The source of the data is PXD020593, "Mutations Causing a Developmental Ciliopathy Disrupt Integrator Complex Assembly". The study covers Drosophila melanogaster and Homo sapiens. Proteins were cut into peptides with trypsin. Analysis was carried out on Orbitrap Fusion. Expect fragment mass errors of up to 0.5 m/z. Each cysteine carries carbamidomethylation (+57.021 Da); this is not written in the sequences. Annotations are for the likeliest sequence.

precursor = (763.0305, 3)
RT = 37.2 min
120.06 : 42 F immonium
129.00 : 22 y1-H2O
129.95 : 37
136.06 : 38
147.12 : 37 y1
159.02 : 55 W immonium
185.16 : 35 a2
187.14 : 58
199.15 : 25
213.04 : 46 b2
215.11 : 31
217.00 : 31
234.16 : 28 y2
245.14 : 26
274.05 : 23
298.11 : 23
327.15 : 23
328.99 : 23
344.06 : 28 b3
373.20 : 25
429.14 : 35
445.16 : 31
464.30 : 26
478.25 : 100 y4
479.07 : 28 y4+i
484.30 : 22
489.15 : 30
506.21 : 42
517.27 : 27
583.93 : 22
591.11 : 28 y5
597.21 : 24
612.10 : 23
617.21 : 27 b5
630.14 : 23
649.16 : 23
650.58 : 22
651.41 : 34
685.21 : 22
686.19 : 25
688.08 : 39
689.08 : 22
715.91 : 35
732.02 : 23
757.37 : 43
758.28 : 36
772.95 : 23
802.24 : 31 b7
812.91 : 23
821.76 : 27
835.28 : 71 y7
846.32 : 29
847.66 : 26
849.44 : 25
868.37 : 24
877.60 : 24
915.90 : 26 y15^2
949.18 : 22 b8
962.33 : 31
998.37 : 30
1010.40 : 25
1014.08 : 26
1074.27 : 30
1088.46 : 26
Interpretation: VLMICGQM(ox)MGWEPFLPFSK, probability 55%; alternatively VLMICGQMM(ox)GWEPFLPFSK, probability 45%
Source protein: Integrator complex subunit 10 (IntS10, Q9VZM7)
Protein positions: 223-241
Organism: Drosophila melanogaster
Measured neutral mass: 2286.070 Da